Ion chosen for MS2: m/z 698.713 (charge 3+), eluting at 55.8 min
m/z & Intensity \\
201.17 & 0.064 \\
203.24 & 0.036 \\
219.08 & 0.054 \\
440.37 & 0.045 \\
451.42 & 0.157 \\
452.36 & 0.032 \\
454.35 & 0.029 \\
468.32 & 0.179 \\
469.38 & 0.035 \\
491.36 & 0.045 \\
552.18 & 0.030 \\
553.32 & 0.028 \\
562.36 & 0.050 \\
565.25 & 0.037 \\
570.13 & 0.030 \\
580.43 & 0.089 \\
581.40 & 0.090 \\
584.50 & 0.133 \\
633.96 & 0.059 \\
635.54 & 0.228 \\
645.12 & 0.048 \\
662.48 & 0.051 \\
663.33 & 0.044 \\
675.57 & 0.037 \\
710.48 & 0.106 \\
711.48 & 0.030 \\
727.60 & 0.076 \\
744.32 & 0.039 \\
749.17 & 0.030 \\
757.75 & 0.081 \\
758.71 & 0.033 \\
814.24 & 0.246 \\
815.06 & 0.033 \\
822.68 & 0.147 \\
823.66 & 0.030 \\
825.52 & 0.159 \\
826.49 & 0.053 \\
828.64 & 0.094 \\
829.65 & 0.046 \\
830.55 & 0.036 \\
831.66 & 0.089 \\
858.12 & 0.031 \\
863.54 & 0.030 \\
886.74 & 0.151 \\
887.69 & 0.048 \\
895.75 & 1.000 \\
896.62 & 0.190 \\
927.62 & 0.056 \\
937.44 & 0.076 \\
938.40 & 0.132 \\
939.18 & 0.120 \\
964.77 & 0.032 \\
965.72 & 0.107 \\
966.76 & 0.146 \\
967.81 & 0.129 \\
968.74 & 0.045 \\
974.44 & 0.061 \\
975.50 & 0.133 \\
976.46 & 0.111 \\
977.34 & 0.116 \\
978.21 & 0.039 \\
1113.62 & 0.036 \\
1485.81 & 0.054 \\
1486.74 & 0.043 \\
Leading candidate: [+304.2054]-YLEDRGEVTFEK[+304.2054]
Reliability: almost certain, 99%
Matched intensity: 40%; Protein match: Beta-adrenergic receptor kinase 1 (Grk2, P26817); Location: 46-57; Stretches of unproven order: G6-E7
Fragment matches:
mz,ion
440.37,a1
451.42,y1
452.36,y1 iso1
468.32,b1
469.38,b1 iso1
491.36,b5 2+
562.36,y2-H2O
580.43,y2
581.40,b2
584.50,b7 2+
633.96,b8 2+
635.54,y8 2+
675.57,b9-H2O 2+
710.48,b3
711.48,b3 iso1
727.60,y3
757.75,y10 2+
814.24,y11 2+
822.68,b11 2+
825.52,b4
826.49,b4 iso1
828.64,y4
829.65,y4 iso1
927.62,y5
1113.62,y7

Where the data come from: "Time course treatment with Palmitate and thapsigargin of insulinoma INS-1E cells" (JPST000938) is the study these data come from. Sample: Rattus rattus. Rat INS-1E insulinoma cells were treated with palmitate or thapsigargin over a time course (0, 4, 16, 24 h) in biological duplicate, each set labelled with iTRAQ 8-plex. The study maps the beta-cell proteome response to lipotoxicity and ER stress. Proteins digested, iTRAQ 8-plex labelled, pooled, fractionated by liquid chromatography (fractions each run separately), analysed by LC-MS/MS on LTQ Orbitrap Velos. The sample: material: INS-1E insulinoma cells; strain: INS-1E. Enzyme used for proteolysis: trypsin. Spectra were acquired by CID fragmentation; the instrument was LTQ Orbitrap Velos. Expect fragment mass errors of up to 0.5 m/z.